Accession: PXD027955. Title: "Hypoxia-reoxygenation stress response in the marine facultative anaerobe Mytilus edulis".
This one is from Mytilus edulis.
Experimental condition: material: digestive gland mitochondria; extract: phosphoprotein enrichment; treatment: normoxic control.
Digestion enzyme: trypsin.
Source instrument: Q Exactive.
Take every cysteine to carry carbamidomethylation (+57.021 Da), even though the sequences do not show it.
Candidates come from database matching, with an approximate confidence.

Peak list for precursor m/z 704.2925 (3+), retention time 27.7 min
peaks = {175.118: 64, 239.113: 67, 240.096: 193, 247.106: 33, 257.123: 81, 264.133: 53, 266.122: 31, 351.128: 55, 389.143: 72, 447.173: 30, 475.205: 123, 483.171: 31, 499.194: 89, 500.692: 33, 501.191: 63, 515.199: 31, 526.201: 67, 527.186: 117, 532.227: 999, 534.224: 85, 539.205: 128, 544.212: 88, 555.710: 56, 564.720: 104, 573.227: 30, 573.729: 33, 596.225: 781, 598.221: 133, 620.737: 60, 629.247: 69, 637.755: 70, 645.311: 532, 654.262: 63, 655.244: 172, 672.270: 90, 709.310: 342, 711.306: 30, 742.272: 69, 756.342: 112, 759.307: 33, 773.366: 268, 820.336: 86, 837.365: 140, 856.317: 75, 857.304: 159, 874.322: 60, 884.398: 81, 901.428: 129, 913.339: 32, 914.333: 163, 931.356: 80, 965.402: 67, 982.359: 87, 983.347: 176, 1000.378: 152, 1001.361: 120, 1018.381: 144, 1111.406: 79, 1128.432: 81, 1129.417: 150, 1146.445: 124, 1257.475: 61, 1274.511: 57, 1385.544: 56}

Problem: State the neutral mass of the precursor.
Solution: The neutral mass is 2109.856 Da, from (m/z − 1.00728) × 3.

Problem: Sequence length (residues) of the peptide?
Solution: 18 residues.

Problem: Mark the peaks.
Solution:
175.118: y1 +R
539.205: y4 +GCM[Oxidation]
596.225: y5 +G
709.310: y6 +I
837.365: y7 +Q
544.212: b4
672.270: b5 +Q
759.307: b6 +S
874.322: b7 +D
931.356: b8 +G
1018.381: b9 +S
1146.445: b10 +Q
573.729: b10²⁺
1274.511: b11 +Q
637.755: b11²⁺
475.205: y4-CH4SO
532.227: y5-CH4SO
645.311: y6-CH4SO
773.366: y7-CH4SO
820.336: y7-NH3
901.428: y8-CH4SO
711.306: y13-H2O²⁺
389.143: b3-H2O
526.201: b4-H2O
527.186: b4-NH3
654.262: b5-H2O
655.244: b5-NH3
742.272: b6-NH3
856.317: b7-H2O
857.304: b7-NH3
913.339: b8-H2O
914.333: b8-NH3
1000.378: b9-H2O
1001.361: b9-NH3
500.692: b9-H2O²⁺
501.191: b9-NH3²⁺
1128.432: b10-H2O
1129.417: b10-NH3
564.720: b10-H2O²⁺
1257.475: b11-NH3
629.247: b11-NH3²⁺
1385.544: b12-NH3
264.133: a2
257.123: int. QQ
266.122: int. HQ

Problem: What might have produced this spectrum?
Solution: QYDHQSDGSQQQIGGCM[Oxidation]R
Estimated confidence: secure

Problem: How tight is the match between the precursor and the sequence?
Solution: The theoretical m/z is 704.2937, which gives an error of -1.7 ppm.

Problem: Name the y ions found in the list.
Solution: y1, y4, y5, y6 and y7.